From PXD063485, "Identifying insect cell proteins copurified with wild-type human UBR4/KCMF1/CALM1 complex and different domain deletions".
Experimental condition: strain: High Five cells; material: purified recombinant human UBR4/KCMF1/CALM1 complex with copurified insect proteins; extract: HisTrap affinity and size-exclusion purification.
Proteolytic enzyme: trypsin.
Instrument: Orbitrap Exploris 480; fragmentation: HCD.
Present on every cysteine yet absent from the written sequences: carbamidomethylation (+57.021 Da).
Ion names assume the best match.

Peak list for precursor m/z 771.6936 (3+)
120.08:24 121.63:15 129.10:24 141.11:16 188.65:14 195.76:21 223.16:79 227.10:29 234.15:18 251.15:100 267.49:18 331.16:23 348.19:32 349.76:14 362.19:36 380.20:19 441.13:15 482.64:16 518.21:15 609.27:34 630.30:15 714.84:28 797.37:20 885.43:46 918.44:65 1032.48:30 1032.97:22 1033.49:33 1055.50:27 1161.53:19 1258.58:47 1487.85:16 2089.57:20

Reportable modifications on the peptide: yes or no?
No, there is none to report.

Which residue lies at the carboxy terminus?
The residue is lysine (K).

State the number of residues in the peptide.
Length: 18 residues.

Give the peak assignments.
imm(F) = 120.08; y1-H2O = 129.10; a2 = 223.16; PE internal = 227.10; y2 = 234.15; b2 = 251.15; y3-NH3 = 331.16; y3 = 348.19; b3-H2O = 362.19; b3 = 380.20; y5 = 609.27; b11²⁺ = 714.84; y7 = 885.43; b7 = 918.44; y8 = 1032.48; y8 13C = 1033.49; b8 = 1055.50; y9 = 1161.53; y10 = 1258.58

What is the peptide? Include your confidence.
HLELFYDHPEFYLTCNSK
Chance of being right: 0.99

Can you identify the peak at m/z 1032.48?
The annotation at m/z 1032.48 is y8, which stands for the last 8 residues (FYLTCNSK), charge 1+.

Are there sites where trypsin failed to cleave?
No missed cleavages.

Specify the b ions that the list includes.
b2, b3, b7, b8 and b11.

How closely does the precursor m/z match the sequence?
The mass error is +0.8 ppm, as the calculated m/z is 771.6930.